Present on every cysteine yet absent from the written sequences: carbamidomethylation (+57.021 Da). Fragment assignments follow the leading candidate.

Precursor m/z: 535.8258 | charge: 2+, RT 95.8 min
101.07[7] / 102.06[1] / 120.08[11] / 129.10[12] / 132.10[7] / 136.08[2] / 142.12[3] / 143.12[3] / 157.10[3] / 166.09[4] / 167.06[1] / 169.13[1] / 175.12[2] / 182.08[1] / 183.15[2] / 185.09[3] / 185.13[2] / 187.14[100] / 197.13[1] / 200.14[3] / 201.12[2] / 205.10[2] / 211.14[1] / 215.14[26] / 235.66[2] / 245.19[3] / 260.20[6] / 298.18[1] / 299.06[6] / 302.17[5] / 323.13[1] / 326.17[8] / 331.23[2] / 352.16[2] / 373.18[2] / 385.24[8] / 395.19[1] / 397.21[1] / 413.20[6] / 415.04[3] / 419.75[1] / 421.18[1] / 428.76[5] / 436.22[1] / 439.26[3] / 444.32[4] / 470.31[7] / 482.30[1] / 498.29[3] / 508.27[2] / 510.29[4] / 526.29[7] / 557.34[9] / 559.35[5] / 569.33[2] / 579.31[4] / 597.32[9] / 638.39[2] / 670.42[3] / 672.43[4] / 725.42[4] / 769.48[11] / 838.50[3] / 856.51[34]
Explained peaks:
mz,ion
132.10,y1
157.10,internal SP-CO
183.15,internal PL-CO
185.09,internal SP
185.13,internal LA
187.14,a2
197.13,b2-H2O
200.14,internal AK
201.12,internal IS
211.14,internal PL
215.14,b2
260.20,y2
298.18,internal ISP
302.17,b3
326.17,internal PLD
331.23,y3
385.24,y7++
413.20,internal SPLD
419.75,y8-H2O++
428.76,y8++
439.26,internal PLDL
444.32,y4
510.29,internal PLDLA
559.35,y5
638.39,internal PLDLAK
672.43,y6
769.48,y7
838.50,y8-H2O
856.51,y8
First choice: TISPLDLAKL (secure, 99%)
Mods: none; Monoisotopic mass: 1069.6383 Da; Precursor mass error: -1.2 ppm; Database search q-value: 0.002; Protein: Poly(rC)-binding protein 1 (PCBP1, Q15365); Protein positions: 229-238; Species: Homo sapiens; Termini: one end was not made by the enzyme

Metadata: The sample material stems from Homo sapiens. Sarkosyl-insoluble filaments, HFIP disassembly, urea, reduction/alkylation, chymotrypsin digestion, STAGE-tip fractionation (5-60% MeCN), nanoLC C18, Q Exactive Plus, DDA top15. The sample: material: prefrontal cortex, sarkosyl-insoluble filament extract; clinical group: FTLD-TDP type C; extract: sarkosyl-insoluble, chymotrypsin digest; fraction: 1. Cleaved with chymotrypsin. Mass spectrometer: Q Exactive Plus. Fragmentation method: HCD.